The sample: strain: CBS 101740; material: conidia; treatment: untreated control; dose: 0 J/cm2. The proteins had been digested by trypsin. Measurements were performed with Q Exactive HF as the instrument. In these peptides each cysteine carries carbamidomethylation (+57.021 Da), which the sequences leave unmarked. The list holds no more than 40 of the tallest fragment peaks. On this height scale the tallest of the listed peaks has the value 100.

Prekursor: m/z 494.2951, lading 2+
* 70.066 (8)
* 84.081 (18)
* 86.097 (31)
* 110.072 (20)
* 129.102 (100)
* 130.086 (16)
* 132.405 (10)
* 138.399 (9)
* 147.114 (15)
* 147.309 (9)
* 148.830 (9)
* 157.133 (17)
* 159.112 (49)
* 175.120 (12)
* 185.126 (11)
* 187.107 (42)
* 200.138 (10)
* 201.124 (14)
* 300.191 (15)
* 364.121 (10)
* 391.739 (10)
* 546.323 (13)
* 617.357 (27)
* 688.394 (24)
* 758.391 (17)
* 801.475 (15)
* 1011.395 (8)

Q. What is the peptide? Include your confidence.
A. {"SVLAASSKPK": "99%"}

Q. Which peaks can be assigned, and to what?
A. 129.102 (y1-H2O); 159.112 (a2); 187.107 (b2); 86.097 (imm. L/I); 617.357 (y6); 688.394 (y7); 84.081 (imm. K-NH3); 157.133 (internal-LA-CO); 130.086 (y1-NH3); 147.114 (y1); 300.191 (b3); 801.475 (y8); 546.323 (y5); 185.126 (internal-LA); 70.066 (imm. P)

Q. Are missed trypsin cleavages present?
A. Zero.